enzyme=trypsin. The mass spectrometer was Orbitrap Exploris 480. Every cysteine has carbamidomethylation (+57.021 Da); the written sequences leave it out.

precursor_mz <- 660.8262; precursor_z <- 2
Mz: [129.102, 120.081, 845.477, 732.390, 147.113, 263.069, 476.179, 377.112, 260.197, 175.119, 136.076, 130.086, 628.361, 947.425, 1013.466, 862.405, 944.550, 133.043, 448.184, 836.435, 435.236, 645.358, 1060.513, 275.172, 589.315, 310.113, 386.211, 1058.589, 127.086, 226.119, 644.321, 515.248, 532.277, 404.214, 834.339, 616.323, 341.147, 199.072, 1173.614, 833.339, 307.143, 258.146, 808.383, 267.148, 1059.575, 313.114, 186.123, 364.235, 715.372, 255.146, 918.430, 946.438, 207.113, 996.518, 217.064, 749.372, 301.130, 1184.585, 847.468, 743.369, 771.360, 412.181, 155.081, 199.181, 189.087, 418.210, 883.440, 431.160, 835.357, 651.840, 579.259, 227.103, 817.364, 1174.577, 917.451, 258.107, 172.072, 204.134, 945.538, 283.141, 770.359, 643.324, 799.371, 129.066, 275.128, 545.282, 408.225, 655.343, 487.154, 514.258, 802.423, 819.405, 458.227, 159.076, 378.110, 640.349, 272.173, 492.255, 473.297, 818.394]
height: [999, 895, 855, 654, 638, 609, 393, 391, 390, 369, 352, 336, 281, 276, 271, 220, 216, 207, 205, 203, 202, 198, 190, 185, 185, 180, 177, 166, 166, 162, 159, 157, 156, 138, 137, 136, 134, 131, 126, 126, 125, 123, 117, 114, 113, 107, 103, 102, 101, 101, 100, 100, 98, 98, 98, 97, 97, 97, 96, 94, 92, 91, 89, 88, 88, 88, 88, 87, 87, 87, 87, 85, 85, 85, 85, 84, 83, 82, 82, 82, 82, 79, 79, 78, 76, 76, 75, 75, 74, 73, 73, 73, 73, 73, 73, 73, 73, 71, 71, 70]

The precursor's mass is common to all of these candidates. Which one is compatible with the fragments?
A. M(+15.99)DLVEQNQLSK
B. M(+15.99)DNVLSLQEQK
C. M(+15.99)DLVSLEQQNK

Pick B, M(+15.99)DNVLSLQEQK. A count of matched b and y ions gives 4 for A, 14 for B and 5 for C.

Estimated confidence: very strong, 99%
Ions assigned:
mz,ion
147.113,y1
275.172,y2
404.214,y3
532.277,y4
645.358,y5
732.390,y6
845.477,y7
944.550,y8
1058.589,y9
1173.614,y10
263.069,b2
377.112,b3
476.179,b4
917.451,b8
129.102,y1-H2O
130.086,y1-NH3
258.146,y2-NH3
386.211,y3-H2O
514.258,y4-H2O
515.248,y4-NH3
715.372,y6-NH3
199.072,b2-CH4SO
313.114,b3-CH4SO
412.181,b4-CH4SO
771.360,b7-H2O
448.184,a4
458.227,internal SLQE